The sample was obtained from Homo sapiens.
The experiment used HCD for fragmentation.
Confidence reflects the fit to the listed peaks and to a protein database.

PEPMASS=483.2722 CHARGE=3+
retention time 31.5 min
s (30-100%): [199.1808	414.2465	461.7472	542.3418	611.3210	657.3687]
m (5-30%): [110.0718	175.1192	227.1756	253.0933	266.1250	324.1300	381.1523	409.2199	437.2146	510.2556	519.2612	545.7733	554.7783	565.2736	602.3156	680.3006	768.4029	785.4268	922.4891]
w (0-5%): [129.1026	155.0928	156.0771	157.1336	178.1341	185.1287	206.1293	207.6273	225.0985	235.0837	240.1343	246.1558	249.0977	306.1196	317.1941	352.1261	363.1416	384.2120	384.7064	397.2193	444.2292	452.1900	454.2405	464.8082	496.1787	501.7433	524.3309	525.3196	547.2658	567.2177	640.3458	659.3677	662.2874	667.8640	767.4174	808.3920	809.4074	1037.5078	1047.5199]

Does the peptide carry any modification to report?
Yes, modified as follows: deamidation on N5.

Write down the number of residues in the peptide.
Residues: 13.

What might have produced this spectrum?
{"LILAN(deam)HQDKPAAR": "almost certain, 99%"}

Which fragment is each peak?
{"110.07": "imm(H)", "157.13": "internal LA-CO", "175.12": "y1", "185.13": "internal LA", "199.18": "a2", "207.63": "y4++", "225.10": "internal N(deam)H-CO", "227.18": "b2", "240.13": "internal PAA", "246.16": "y2", "253.09": "internal N(deam)H", "266.13": "internal HQ", "317.19": "y3", "324.13": "internal AN(deam)H", "381.15": "internal N(deam)HQ", "384.21": "y7-H2O++", "384.71": "y7-NH3++", "397.22": "y4-NH3", "414.25": "y4", "437.21": "internal LAN(deam)H", "452.19": "internal AN(deam)HQ", "461.75": "y8++", "496.18": "internal N(deam)HQD", "510.26": "y9-H2O++", "519.26": "y9++", "525.32": "y5-NH3", "542.34": "y5", "545.77": "y10-H2O++", "554.78": "y10++", "602.32": "y11-H2O++", "611.32": "y11++", "640.35": "y6-NH3", "657.37": "y6", "667.86": "y12++", "767.42": "y7-H2O", "768.40": "y7-NH3", "785.43": "y7", "922.49": "y8", "1037.51": "y9"}

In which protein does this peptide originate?
ADP-ribosylation factor-like protein 15 (ARL15, Q9NXU5), residues 138 to 150.

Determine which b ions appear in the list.
b2.

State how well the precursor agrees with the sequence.
With a calculated m/z of 483.2720, the error comes to +0.3 ppm.